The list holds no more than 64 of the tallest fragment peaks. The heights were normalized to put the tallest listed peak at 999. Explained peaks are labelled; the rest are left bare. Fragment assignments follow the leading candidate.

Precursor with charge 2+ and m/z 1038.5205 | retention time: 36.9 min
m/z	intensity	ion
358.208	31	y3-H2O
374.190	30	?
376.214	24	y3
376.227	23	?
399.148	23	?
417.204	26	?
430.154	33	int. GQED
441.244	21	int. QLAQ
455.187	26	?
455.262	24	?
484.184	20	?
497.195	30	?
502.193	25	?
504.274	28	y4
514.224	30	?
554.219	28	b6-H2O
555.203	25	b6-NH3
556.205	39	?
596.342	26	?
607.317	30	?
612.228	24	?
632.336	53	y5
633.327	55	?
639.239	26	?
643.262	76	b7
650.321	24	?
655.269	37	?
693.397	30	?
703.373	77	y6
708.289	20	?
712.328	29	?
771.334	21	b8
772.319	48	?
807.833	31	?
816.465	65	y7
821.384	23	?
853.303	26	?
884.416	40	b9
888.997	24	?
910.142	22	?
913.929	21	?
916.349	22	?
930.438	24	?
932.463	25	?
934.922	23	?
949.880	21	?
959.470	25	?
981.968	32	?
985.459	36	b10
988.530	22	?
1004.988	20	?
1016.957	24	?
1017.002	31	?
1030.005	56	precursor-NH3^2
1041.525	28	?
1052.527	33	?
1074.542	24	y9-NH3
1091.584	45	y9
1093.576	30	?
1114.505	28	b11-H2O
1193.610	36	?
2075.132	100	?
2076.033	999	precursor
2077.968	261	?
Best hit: AGQEDAAQLTFQLAQQQTK
Match confidence: 99%
Modifications: none | Monoisotopic mass: 2075.0283 Da | Error: -0.9 ppm | Intensity explained: 52% | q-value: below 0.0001 | Protein: Uncharacterized protein (CCNA_03102, A0A0H3CCD8) | Order not shown by the fragments: A1-A7, F11-Q12, Q17-K19

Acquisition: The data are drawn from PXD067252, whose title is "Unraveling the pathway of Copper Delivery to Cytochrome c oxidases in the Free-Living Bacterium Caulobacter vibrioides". The material is from Caulobacter vibrioides NA1000. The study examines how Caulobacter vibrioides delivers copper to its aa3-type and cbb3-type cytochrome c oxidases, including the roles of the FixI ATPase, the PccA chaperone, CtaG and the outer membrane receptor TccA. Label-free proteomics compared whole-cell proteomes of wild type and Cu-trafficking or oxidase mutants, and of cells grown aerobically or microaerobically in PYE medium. The digesting enzyme was trypsin. Recorded on timsTOF Pro.